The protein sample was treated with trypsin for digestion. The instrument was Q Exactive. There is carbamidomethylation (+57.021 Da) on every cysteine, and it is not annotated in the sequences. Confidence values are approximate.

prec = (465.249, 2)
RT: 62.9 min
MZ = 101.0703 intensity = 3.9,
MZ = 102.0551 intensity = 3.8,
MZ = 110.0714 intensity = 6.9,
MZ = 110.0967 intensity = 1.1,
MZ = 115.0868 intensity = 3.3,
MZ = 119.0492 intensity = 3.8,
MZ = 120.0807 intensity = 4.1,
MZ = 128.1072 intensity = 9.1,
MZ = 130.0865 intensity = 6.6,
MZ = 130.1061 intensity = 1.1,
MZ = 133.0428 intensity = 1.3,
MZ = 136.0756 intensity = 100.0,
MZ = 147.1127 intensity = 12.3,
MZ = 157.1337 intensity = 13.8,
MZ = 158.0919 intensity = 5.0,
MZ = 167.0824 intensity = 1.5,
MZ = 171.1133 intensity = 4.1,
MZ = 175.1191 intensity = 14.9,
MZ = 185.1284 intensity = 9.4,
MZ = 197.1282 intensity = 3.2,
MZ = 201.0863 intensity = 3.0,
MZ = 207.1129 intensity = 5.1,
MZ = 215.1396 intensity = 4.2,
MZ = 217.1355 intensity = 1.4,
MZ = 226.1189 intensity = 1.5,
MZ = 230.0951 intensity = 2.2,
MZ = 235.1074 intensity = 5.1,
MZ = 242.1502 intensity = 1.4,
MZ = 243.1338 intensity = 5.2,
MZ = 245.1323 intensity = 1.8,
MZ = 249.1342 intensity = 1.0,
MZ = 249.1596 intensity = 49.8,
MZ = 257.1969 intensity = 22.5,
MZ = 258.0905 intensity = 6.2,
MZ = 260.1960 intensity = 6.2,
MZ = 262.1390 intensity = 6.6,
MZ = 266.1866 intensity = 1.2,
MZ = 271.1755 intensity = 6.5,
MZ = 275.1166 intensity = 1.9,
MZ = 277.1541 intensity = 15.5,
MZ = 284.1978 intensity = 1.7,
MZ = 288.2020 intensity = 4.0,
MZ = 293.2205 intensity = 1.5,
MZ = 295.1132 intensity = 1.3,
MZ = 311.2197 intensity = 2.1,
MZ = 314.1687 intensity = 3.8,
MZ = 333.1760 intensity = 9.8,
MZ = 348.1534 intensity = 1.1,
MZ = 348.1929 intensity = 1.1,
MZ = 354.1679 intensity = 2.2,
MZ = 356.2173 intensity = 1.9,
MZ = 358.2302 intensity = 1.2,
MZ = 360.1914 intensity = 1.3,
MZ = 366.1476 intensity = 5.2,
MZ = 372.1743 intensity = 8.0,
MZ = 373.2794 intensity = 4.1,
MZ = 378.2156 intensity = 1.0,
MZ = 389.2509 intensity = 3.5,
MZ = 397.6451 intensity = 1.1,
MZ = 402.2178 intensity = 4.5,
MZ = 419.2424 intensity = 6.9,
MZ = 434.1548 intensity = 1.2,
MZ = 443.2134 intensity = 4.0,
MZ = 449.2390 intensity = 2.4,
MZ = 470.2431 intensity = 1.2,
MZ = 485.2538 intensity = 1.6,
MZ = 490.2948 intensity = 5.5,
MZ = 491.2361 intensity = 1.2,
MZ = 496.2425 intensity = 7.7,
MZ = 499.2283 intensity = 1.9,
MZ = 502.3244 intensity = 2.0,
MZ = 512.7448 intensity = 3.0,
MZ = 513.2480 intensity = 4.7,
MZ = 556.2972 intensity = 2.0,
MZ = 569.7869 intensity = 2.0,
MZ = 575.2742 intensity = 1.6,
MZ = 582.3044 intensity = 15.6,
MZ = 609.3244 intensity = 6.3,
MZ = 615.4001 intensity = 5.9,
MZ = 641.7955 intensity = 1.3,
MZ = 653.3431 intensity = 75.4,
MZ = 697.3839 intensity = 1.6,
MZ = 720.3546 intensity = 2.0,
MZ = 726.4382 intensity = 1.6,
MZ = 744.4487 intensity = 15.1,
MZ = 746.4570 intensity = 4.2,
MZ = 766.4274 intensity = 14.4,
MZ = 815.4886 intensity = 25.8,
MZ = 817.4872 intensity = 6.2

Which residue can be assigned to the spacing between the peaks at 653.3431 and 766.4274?
The gap amounts to 113.0843; the matching residue is leucine or isoleucine (L/I) at residue mass 113.0841.

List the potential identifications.
YLAYMLR (99%)

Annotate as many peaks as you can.
  136.0756 immonium Y
  158.0919 y1-17
  175.1191 y1
  207.1129 AY-28 internal
  217.1355 ML-28 internal
  235.1074 AY internal
  245.1323 ML internal
  249.1596 a2
  271.1755 y2-17
  277.1541 b2
  288.2020 y2
  295.1132 YM internal
  348.1929 b3
  366.1476 AYM internal
  402.2178 y3-17
  419.2424 y3
  582.3044 y4
  653.3431 y5
  766.4274 y6
Further peaks fit a co-eluting peptide: IAELEILK [z=2] - y1 147.1127, b2 185.1284, y2 260.1960, b3 314.1687, y3 373.2794, y4 502.3244, b5 556.2972, y6 744.4487, y7 815.4886